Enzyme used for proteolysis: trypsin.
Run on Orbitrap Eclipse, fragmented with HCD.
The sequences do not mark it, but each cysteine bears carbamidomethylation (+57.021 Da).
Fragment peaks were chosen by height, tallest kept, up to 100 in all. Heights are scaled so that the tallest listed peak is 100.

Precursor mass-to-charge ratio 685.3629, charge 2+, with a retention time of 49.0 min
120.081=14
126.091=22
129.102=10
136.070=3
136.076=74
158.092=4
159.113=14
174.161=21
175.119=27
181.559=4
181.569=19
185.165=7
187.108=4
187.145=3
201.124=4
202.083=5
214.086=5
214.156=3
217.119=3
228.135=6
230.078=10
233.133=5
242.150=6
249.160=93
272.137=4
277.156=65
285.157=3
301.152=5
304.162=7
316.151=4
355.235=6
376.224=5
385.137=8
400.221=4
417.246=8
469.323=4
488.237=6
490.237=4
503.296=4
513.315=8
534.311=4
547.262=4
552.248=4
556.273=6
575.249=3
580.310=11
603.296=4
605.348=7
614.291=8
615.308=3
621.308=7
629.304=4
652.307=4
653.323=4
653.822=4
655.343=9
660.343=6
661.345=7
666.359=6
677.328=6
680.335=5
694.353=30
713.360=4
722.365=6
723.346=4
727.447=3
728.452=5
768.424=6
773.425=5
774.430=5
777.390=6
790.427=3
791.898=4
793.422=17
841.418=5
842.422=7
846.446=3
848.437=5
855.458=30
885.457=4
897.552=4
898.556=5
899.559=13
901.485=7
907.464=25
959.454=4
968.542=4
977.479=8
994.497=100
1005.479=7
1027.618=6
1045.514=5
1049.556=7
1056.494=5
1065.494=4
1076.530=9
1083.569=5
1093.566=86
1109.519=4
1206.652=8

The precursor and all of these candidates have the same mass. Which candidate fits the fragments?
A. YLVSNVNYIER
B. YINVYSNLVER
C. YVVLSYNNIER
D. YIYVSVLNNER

YLVSNVNYIER, labeled A.

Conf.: 99%
Matched peaks: Imm-Y (136.076), y1-NH3 (158.092), VS-CO internal (159.113), y1 (175.119), VS internal (187.108), SN internal (202.083), a2 (249.160), b2 (277.156), VSN internal (301.152), y2 (304.162), b3 (376.224), y3-NH3 (400.221), y3 (417.246), y4 (580.310), y5-NH3 (677.328), y5 (694.353), y6 (793.422), y7 (907.464), y8-NH3 (977.479), y8 (994.497), y9-NH3 (1076.530), y9 (1093.566), y10 (1206.652)